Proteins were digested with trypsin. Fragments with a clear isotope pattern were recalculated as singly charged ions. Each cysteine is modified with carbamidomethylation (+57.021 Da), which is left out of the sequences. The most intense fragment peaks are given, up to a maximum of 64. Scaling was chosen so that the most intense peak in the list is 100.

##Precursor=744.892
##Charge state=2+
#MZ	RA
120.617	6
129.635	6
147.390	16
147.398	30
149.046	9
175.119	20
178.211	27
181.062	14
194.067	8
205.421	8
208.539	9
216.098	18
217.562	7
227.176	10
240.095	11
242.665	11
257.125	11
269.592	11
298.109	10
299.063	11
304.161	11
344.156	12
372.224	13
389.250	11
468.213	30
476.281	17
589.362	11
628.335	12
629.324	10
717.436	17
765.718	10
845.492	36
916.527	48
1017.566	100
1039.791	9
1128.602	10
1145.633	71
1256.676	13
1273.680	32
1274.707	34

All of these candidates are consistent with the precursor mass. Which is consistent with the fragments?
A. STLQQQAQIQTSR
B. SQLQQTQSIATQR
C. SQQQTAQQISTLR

C, i.e. SQQQTAQQISTLR. The b and y ion matches total 1 for A, 3 for B and 12 for C.

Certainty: almost certain
Assigned peaks: 175.12 -> y1 +R | 389.25 -> y3 +TL | 476.28 -> y4 +S | 589.36 -> y5 +I | 717.44 -> y6 +Q | 845.49 -> y7 +Q | 916.53 -> y8 +A | 1017.57 -> y9 +T | 1145.63 -> y10 +Q | 1273.68 -> y11 +Q | 216.10 -> b2 +SQ | 344.16 -> b3 +Q | 372.22 -> y3-NH3 | 1128.60 -> y10-NH3 | 1256.68 -> y11-NH3 | 628.34 -> y11-H2O 2+ | 257.13 -> int. QQ